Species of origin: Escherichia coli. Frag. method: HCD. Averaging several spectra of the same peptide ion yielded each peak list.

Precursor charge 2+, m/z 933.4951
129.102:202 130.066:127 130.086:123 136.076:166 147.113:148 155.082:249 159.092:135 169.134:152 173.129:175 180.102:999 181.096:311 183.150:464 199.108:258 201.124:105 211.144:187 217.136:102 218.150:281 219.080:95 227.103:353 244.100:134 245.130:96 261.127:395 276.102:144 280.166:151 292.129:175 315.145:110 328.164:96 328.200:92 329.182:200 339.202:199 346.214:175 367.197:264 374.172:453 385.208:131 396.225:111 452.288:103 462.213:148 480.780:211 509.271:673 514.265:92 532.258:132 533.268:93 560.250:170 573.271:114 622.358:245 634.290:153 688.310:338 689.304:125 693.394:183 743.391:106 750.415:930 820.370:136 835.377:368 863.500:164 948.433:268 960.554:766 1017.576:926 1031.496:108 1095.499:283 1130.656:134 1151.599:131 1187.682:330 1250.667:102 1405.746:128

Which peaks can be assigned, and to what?
147.113 -> y_1, 218.150 -> y_2, 509.271 -> y_4, 622.358 -> y_5, 693.394 -> y_6, 750.415 -> y_7, 863.500 -> y_8, 960.554 -> y_9, 480.780 -> y_9^2, 1017.576 -> y_10, 1130.656 -> y_11, 1187.682 -> y_12, 245.130 -> b_2, 129.102 -> y_1-18, 130.086 -> y_1-17, 201.124 -> y_2-17, 328.200 -> y_3-18, 329.182 -> y_3-17, 328.164 -> b_3-18, 514.265 -> b_5-18, 217.136 -> a_2, 155.082 -> internal-GP, 181.096 -> internal-PT-18, 183.150 -> internal-PI-28, 199.108 -> internal-PT, 211.144 -> internal-PI, 292.129 -> internal-YQ, 339.202 -> internal-PIGA, 385.208 -> internal-PTVS, 452.288 -> internal-PIGAI, 136.076 -> Imm-Y

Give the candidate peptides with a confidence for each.
FPTVSM[Oxidation]GLGPIGAIYQAK, probability 0.99

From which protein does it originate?
Pyruvate dehydrogenase E1 component (aceE, P0AFG8), residues 190 to 207.

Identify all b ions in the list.
b2.

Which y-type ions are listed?
y1, y2, y4, y5, y6, y7, y8, y9, y10, y11 and y12.

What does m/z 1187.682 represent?
The peak at m/z 1187.682 is y_12: the last 12 residues (GLGPIGAIYQAK), charge 1+.